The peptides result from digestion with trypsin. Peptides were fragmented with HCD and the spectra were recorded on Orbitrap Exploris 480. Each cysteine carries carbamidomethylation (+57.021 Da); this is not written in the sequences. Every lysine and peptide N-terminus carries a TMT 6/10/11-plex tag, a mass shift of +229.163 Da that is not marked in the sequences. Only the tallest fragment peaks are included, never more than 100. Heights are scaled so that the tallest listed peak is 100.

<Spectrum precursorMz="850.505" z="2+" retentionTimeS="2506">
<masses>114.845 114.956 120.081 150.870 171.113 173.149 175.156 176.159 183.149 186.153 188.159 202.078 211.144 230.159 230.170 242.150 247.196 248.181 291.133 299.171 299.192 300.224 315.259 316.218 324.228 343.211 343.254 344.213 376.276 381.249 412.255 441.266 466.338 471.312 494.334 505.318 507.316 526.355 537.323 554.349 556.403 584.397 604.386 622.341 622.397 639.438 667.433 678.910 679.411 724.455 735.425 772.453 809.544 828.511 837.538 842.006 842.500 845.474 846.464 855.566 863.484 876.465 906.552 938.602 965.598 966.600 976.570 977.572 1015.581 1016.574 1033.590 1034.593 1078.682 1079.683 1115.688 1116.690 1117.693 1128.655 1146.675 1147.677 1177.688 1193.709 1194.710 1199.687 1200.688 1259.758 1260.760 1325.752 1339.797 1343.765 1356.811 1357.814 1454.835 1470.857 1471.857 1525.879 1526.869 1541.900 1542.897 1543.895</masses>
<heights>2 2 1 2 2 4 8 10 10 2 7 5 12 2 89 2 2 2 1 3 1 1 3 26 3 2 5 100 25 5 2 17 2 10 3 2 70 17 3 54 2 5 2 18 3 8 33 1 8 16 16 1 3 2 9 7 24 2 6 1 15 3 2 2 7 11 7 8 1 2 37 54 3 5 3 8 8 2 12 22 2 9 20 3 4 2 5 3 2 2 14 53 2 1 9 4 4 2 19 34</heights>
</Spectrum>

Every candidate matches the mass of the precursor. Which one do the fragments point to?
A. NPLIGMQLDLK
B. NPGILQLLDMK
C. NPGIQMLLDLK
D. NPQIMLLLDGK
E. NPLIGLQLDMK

Candidate E. b and y ions matched: 13 for A, 14 for B, 7 for C, 6 for D and 20 for E.

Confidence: 90%
Marked peaks:
* 171.113 = internal-IG
* 183.149 = internal-PL-CO
* 211.144 = internal-PL
* 230.170 = cleaved tag
* 242.150 = internal-LQ
* 299.171 = internal-GLQ
* 316.218 = a1
* 324.228 = internal-PLI
* 344.213 = b1
* 376.276 = y1
* 381.249 = internal-PLIG
* 412.255 = internal-IGLQ
* 441.266 = b2
* 494.334 = internal-PLIGL
* 507.316 = y2
* 526.355 = a3
* 537.323 = b3-NH3
* 554.349 = b3
* 622.341 = y3
* 639.438 = a4
* 667.433 = b4
* 678.910 = y10++
* 724.455 = b5
* 735.425 = y4
* 809.544 = a6
* 837.538 = b6
* 842.006 = prec-NH3++
* 845.474 = y5-H2O
* 846.464 = y5-NH3
* 863.484 = y5
* 965.598 = b7
* 976.570 = y6
* 977.572 = y6 13C
* 1015.581 = y7-H2O
* 1033.590 = y7
* 1078.682 = b8
* 1128.655 = y8-H2O
* 1146.675 = y8
* 1193.709 = b9
* 1259.758 = y9
* 1356.811 = y10